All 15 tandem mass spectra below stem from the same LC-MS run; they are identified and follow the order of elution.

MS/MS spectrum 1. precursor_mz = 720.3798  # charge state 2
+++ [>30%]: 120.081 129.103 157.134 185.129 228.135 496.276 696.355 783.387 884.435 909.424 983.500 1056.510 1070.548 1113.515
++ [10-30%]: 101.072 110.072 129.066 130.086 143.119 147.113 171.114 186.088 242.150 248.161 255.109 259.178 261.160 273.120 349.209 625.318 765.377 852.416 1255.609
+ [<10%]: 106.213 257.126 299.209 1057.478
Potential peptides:
1) LAGQSVTSAEFTTK (99%)
Modified residues: none
Matched intensity: 69%
Cleavages seen: 11 of 13
Order not fixed by the main ion series: L1-A2, Q4-S5
What each peak is: 147.113 (y1) | 248.161 (y2) | 349.209 (y3) | 496.276 (y4) | 625.318 (y5) | 696.355 (y6) | 783.387 (y7) | 884.435 (y8) | 983.500 (y9) | 1255.609 (y12) | 185.129 (b2) | 242.150 (b3) | 129.103 (y1-H2O) | 130.086 (y1-NH3) | 765.377 (y7-H2O) | 157.134 (a2) | 129.066 (int(AG)) | 186.088 (int(GQ)) | 255.109 (int(GQS-H2O)) | 257.126 (int(AGQ)) | 273.120 (int(GQS)) | 101.072 (imm(Q)) | 120.081 (imm(F))

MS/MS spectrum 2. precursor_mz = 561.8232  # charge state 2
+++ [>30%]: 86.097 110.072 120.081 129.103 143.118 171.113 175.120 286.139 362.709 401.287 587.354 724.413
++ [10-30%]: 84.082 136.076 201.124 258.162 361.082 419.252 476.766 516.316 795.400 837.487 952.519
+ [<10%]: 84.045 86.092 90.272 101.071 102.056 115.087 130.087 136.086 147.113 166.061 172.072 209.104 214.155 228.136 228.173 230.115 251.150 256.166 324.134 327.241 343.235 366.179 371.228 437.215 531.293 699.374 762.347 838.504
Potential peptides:
1) AVDIHADLLR (99%)
Modified residues: none
Matched intensity: 70%
Cleavages seen: 7 of 9
Order not fixed by the main ion series: A1-V2
What each peak is: 175.120 (y1) | 401.287 (y3) | 516.316 (y4) | 587.354 (y5) | 724.413 (y6) | 362.709 (y6(2+)) | 837.487 (y7) | 419.252 (y7(2+)) | 952.519 (y8) | 476.766 (y8(2+)) | 171.113 (b2) | 286.139 (b3) | 143.118 (a2) | 209.104 (int(HA)) | 251.150 (int(IH)) | 324.134 (int(HAD)) | 366.179 (int(DIH)) | 437.215 (int(DIHA)) | 86.097 (imm(L/I)) | 110.072 (imm(H))

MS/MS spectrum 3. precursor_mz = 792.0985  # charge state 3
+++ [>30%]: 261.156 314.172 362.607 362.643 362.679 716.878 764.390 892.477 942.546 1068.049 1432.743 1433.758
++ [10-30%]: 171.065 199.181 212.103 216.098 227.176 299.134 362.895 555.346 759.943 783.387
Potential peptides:
1) KLEAISQTAPNETVKNEFLNK (90%)
Modified residues: none
Matched intensity: 59%
Cleavages seen: 5 of 20
Order not fixed by the main ion series: K1-I5, S6-A9, P10-V14, N16-L19, N20-K21
What each peak is: 261.156 (y2) | 764.390 (y6) | 892.477 (y7) | 1432.743 (y12) | 716.878 (y12(2+)) | 555.346 (b5) | 212.103 (int(PN)) | 216.098 (int(SQ)) | 314.172 (int(LEA)) | 1433.758 (y12 13C)

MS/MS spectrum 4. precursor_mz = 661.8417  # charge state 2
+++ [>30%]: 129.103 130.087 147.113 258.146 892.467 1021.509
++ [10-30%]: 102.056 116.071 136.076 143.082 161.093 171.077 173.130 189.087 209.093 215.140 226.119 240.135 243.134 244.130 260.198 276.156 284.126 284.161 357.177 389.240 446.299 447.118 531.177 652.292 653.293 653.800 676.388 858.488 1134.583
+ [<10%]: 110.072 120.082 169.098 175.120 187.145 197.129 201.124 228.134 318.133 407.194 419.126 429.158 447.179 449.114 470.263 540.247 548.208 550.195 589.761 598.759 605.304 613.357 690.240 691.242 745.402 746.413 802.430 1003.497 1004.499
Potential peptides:
1) STIESETESVLK (99%)
Modified residues: none
Matched intensity: 47%
Cleavages seen: 7 of 11
Order not fixed by the main ion series: S1-T2, S5-E6, T7-E8, S9-V10
What each peak is: 147.113 (y1) | 260.198 (y2) | 446.299 (y4) | 676.388 (y6) | 892.467 (y8) | 1021.509 (y9) | 1134.583 (y10) | 189.087 (b2) | 129.103 (y1-H2O) | 130.087 (y1-NH3) | 1003.497 (y9-H2O) | 171.077 (b2-H2O) | 284.161 (b3-H2O) | 161.093 (a2) | 318.133 (int(SET)) | 102.056 (imm(E)) | 1004.499 (y9-H2O 13C)

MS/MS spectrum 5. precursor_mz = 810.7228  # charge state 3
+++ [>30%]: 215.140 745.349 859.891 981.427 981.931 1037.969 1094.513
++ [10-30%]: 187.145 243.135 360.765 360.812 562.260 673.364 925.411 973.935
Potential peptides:
1) EIIINENDIEEGRDLDNESGR (90%)
Modified residues: none
Matched intensity: 82%
Cleavages seen: 6 of 20
Order not fixed by the main ion series: E1-I2, N5-E6, N7-D8, I9-D16, N17-R21
What each peak is: 562.260 (y5) | 745.349 (y13(2+)) | 859.891 (y15(2+)) | 981.427 (y17(2+)) | 1037.969 (y18(2+)) | 1094.513 (y19(2+)) | 243.135 (b2) | 215.140 (a2) | 981.931 (y17(2+) 13C)

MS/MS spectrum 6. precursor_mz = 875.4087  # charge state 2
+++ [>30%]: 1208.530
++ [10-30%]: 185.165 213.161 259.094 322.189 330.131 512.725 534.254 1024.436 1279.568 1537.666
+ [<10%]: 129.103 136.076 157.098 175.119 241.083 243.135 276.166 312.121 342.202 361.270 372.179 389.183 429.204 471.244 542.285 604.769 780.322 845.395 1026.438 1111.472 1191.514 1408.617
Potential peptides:
1) VIEEAPSPFMDEETR (99%)
Modified residues: none
Matched intensity: 84%
Cleavages seen: 10 of 14
Order not fixed by the main ion series: V1-I2, P8-F9, M10-D11
What each peak is: 175.119 (y1) | 276.166 (y2) | 534.254 (y4) | 780.322 (y6) | 1024.436 (y8) | 512.725 (y8(2+)) | 1111.472 (y9) | 1208.530 (y10) | 604.769 (y10(2+)) | 1279.568 (y11) | 1408.617 (y12) | 1537.666 (y13) | 213.161 (b2) | 342.202 (b3) | 471.244 (b4) | 542.285 (b5) | 1191.514 (y10-NH3) | 185.165 (a2) | 241.083 (int(EE-H2O)) | 243.135 (int(IE)) | 259.094 (int(EE)) | 312.121 (int(EEA-H2O)) | 330.131 (int(EEA)) | 372.179 (int(IEE))

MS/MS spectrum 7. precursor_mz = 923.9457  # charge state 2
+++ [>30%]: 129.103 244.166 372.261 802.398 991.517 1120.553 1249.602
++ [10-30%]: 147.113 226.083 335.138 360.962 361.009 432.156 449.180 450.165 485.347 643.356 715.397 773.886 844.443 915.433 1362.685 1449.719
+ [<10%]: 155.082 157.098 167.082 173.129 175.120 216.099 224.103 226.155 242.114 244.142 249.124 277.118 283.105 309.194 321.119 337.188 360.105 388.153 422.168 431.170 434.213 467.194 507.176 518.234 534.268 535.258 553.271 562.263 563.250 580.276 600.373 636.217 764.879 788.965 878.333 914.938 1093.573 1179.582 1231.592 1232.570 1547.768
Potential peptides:
1) ENGPSIEEFEDDIKPK (99%)
Modified residues: none
Matched intensity: 67%
Cleavages seen: 14 of 15
Order not fixed by the main ion series: E1-N2
What each peak is: 147.113 (y1) | 244.166 (y2) | 372.261 (y3) | 485.347 (y4) | 600.373 (y5) | 715.397 (y6) | 844.443 (y7) | 991.517 (y8) | 1120.553 (y9) | 1249.602 (y10) | 1362.685 (y11) | 1449.719 (y12) | 773.886 (y13(2+)) | 802.398 (y14(2+)) | 129.103 (y1-H2O) | 226.155 (y2-H2O) | 1231.592 (y10-H2O) | 1232.570 (y10-NH3) | 764.879 (y13-H2O(2+)) | 226.083 (b2-H2O) | 283.105 (b3-H2O) | 467.194 (b5-H2O) | 580.276 (b6-H2O) | 216.099 (a2) | 914.938 (precursor-H2O(2+)) | 915.433 (precursor-NH3(2+)) | 155.082 (int(GP)) | 224.103 (int(GPS-H2O)) | 242.114 (int(GPS)) | 249.124 (int(EF-CO)) | 277.118 (int(EF)) | 360.105 (int(EDD)) | 507.176 (int(FEDD))

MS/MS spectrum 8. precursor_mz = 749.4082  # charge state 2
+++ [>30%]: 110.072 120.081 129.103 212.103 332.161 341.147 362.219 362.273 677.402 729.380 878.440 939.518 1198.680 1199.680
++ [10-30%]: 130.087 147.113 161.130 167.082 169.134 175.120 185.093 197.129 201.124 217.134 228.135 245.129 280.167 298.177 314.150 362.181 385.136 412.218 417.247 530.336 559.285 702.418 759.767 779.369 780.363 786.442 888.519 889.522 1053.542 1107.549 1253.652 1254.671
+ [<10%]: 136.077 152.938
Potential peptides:
1) FPSLNPLPNEIEK (99%)
Modified residues: none
Matched intensity: 43%
Cleavages seen: 5 of 12
Order not fixed by the main ion series: F1-P2, L4-N5, P6-L7, P8-E12
What each peak is: 147.113 (y1) | 729.380 (y6) | 939.518 (y8) | 245.129 (b2) | 332.161 (b3) | 559.285 (b5) | 129.103 (y1-H2O) | 130.087 (y1-NH3) | 314.150 (b3-H2O) | 217.134 (a2) | 280.167 (int(PSL-H2O)) | 298.177 (int(PSL)) | 341.147 (int(PNE)) | 412.218 (int(PSLN)) | 120.081 (imm(F))

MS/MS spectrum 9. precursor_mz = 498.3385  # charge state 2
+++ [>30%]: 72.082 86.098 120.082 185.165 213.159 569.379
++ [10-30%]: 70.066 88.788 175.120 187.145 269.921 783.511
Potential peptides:
1) VLTLPLAIR (90%)
Modified residues: none
Matched intensity: 75%
Cleavages seen: 3 of 8
Order not fixed by the main ion series: V1-L2, T3-L4, P5-I8
What each peak is: 175.120 (y1) | 569.379 (y5) | 783.511 (y7) | 213.159 (b2) | 185.165 (a2) | 70.066 (imm(P)) | 72.082 (imm(V)) | 86.098 (imm(L/I))

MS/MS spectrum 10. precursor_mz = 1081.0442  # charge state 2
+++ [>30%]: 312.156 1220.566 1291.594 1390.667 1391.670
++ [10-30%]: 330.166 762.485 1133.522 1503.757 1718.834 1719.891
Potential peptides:
1) ETVLSQLVASSANNSQDLER (90%)
Modified residues: none
Matched intensity: 91%
Cleavages seen: 7 of 19
Order not fixed by the main ion series: E1-V3, S5-Q6, S11-R20
What each peak is: 1133.522 (y10) | 1220.566 (y11) | 1291.594 (y12) | 1390.667 (y13) | 1503.757 (y14) | 1718.834 (y16) | 330.166 (b3) | 312.156 (b3-H2O) | 1391.670 (y13 13C)

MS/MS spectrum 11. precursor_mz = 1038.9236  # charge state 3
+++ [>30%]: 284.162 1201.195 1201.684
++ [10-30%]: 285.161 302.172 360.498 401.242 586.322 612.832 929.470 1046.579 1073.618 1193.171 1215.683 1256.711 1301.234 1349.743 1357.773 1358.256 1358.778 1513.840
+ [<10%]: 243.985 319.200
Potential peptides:
1) STLVNAQPVIVQTLHGQIGIVQNGNLTTAK (90%)
Modified residues: none
Matched intensity: 52%
Cleavages seen: 8 of 29
Order not fixed by the main ion series: S1-L3, N5-A6, P8-I10, V11-H15, G16-I18, G19-T27, T28-K30
What each peak is: 319.200 (y3) | 1215.683 (y12) | 1513.840 (y15) | 1046.579 (y20(2+)) | 1201.195 (y23(2+)) | 1357.773 (y26(2+)) | 302.172 (b3) | 401.242 (b4) | 586.322 (b6) | 929.470 (y9-NH3) | 1256.711 (y24-NH3(2+)) | 284.162 (b3-H2O)

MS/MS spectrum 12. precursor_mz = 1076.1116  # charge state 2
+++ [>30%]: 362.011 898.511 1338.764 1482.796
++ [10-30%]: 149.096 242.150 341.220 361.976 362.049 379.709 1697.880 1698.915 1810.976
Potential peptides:
1) GALVLNTGSPLMVPVGQATLGR (90%)
Modified residues: none
Matched intensity: 70%
Cleavages seen: 6 of 21
Order not fixed by the main ion series: G1-L3, N6-T7, G8-S9, P10-V13, P14-R22
What each peak is: 898.511 (y9) | 1338.764 (y13) | 1482.796 (y15) | 1697.880 (y17) | 1810.976 (y18) | 242.150 (b3) | 341.220 (b4)

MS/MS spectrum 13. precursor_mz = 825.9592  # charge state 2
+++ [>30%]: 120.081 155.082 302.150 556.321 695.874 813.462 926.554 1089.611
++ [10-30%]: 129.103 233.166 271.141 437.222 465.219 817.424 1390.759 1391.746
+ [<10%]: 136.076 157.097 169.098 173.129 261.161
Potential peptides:
1) IFPGFYIGSLPAVNR (90%)
Modified residues: none
Matched intensity: 83%
Cleavages seen: 5 of 14
Order not fixed by the main ion series: I1-F2, P3-F5, G8-L10, P11-R15
What each peak is: 556.321 (y5) | 813.462 (y8) | 926.554 (y9) | 1089.611 (y10) | 1390.759 (y13) | 695.874 (y13(2+)) | 261.161 (b2) | 233.166 (a2) | 155.082 (int(PG)) | 169.098 (int(PA)) | 302.150 (int(FPG)) | 465.219 (int(PGFY)) | 120.081 (imm(F)) | 136.076 (imm(Y))

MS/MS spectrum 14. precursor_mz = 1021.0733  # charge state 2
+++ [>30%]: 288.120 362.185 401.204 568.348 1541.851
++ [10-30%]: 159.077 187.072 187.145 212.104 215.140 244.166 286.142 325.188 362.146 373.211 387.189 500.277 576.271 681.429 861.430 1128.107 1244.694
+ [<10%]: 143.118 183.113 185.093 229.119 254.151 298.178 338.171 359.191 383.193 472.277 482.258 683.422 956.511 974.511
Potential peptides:
1) LTGEVPSLYDATLLPNLPK (90%)
Modified residues: none
Matched intensity: 78%
Cleavages seen: 7 of 18
Order not fixed by the main ion series: L1-T2, G3-E4, P6-L8, Y9-L13, P15-L17, P18-K19
What each peak is: 244.166 (y2) | 568.348 (y5) | 681.429 (y6) | 1244.694 (y11) | 1541.851 (y14) | 215.140 (b2) | 401.204 (b4) | 500.277 (b5) | 254.151 (b3-H2O) | 383.193 (b4-H2O) | 482.258 (b5-H2O) | 187.145 (a2) | 373.211 (a4) | 472.277 (a5) | 159.077 (int(TG)) | 185.093 (int(PS)) | 187.072 (int(GE)) | 212.104 (int(PN)) | 229.119 (int(EV)) | 286.142 (int(GEV)) | 288.120 (int(TGE)) | 298.178 (int(PSL)) | 325.188 (int(LPN)) | 387.189 (int(TGEV)) | 576.271 (int(PSLYD))

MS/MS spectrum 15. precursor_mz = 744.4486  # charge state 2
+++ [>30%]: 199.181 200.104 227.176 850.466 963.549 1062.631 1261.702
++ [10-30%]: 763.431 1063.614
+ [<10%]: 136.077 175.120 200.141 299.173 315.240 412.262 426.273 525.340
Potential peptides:
1) LIAQVISSLTSSLR (90%)
Modified residues: none
Matched intensity: 91%
Cleavages seen: 6 of 13
Order not fixed by the main ion series: A3-Q4, S8-L13
What each peak is: 175.120 (y1) | 763.431 (y7) | 850.466 (y8) | 963.549 (y9) | 1062.631 (y10) | 1261.702 (y12) | 227.176 (b2) | 426.273 (b4) | 525.340 (b5) | 199.181 (a2) | 200.104 (int(AQ)) | 299.173 (int(AQV))

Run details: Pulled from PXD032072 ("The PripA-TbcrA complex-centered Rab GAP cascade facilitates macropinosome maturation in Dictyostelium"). This sample is of Dictyostelium discoideum origin. Anti-GFP immunoprecipitation from cell lysates, SDS-PAGE, lane cut into three slices, in-gel trypsin digestion; Easy-nLC1000 C18 120 min gradient, Q Exactive top-15 DDA HCD. Enzymatic digestion was performed using trypsin. Acquisition: HCD on Q Exactive.